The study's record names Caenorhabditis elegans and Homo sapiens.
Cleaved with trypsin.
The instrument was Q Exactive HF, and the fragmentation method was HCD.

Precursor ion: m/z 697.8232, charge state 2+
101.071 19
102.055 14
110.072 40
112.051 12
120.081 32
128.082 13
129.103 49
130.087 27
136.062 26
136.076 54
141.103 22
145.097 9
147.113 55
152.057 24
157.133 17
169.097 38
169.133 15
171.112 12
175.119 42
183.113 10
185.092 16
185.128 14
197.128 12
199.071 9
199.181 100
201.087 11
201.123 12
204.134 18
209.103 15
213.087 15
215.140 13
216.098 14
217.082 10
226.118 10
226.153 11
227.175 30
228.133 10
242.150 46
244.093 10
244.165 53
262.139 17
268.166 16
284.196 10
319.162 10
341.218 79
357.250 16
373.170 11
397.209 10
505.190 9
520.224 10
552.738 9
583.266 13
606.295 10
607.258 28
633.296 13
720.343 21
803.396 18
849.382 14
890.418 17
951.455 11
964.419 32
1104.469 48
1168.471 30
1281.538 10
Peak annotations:
147.113,y1
262.139,y2
520.224,y4
607.258,y5
720.343,y6
849.382,y7
964.419,y8
1168.471,y10
1281.538,y11
227.175,b2
284.196,b3
129.103,y1-H2O
130.087,y1-NH3
373.170,y3-H2O
1104.469,y10-CH4SO
199.181,a2
102.055,imm E
Hits:
* ILGM(ox)DELSEEDK (confidence 99%)
Mods: oxidation on M4 | Error: +2.6 ppm | Peptide ends: one end was not made by the enzyme